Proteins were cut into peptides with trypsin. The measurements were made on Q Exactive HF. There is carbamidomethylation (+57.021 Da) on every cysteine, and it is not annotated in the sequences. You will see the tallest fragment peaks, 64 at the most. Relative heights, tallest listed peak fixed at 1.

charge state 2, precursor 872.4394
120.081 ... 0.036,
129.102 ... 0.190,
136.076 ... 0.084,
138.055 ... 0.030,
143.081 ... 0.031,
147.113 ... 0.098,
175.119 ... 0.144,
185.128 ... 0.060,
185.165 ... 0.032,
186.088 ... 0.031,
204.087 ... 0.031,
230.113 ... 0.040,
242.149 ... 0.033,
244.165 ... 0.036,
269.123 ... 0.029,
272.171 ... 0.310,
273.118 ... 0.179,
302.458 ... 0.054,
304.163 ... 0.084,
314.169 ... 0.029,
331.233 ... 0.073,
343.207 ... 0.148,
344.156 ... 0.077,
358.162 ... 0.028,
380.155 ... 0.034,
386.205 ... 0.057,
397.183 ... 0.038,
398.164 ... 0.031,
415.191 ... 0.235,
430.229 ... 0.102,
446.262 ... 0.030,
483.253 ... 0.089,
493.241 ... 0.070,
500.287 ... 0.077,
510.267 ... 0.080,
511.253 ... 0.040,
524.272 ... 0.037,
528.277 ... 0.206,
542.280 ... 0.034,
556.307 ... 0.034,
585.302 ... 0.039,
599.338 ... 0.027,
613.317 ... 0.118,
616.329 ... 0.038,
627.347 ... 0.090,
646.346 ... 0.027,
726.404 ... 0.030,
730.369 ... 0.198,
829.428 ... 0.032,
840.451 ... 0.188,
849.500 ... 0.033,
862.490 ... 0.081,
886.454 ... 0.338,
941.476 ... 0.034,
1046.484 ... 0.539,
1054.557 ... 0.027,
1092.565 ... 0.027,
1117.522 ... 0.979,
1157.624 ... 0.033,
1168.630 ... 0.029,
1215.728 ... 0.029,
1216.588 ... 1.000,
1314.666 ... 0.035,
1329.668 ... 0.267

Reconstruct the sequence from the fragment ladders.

The precursor at m/z 872.4394, charge 2+, has a neutral mass of 1742.864 Da.

The y-ion series, read from the C-terminus, with a start of 19.018 (water plus a proton):
y1 175.119: +156.101 = R
y2 272.171: +97.052 = P
y3 343.207: +71.036 = A
y5 616.329: +273.122 = tentatively C(+57.02) + L/I, or S + W, order unknown
y6 730.369: +114.040 = N
y7 829.428: +99.059 = V
y8 886.454: +57.026 = G
y9 1046.484: +160.030 = C(+57.02)
y10 1117.522: +71.038 = A
y11 1216.588: +99.066 = V
y12 1329.668: +113.080 = L/I
From the final y ion to the whole peptide (MH+): 414.20 = an open gap

b series | from N-terminus | start H+ (1.007):
b2 143.081: +142.074 = a gap consistent with A + A
b3 230.113: +87.032 = S
b5 415.191: +185.078 = tentatively A + N, or G + Q, order unknown
b6 528.277: +113.086 = L/I
b7 627.347: +99.070 = V

That gives (142.074 Da)S(185.078 Da)LVACGVN(273.122 Da)APR; these steps do not settle the rest. L is written for L/I.

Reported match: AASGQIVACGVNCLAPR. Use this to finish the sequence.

142.074 = AA (calculated 142.074)
185.078 = GQ (calculated 185.080)
273.122 = C[Carbamidomethyl]L (calculated 273.115)
Whole peptide: calculated 1742.856 Da, measured 1742.864.

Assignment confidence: confident
Annotated peaks: y11 = 1216.588, y10 = 1117.522, y9 = 1046.484, y8 = 886.454, y2 = 272.171, y12 = 1329.668, b5 = 415.191, b6 = 528.277, y6 = 730.369, internal-SGQ = 273.118, y3 = 343.207, y1 = 175.119, b7 = 627.347, b6-H2O = 510.267, internal-ASGQ = 344.156, internal-LA = 185.128, internal-SGQI = 386.205, b6-NH3 = 511.253, b3 = 230.113, b5-H2O = 397.183, y5 = 616.329, internal-QI = 242.149, y7 = 829.428, b5-NH3 = 398.164, b2 = 143.081, internal-GQ = 186.088, b4-H2O = 269.123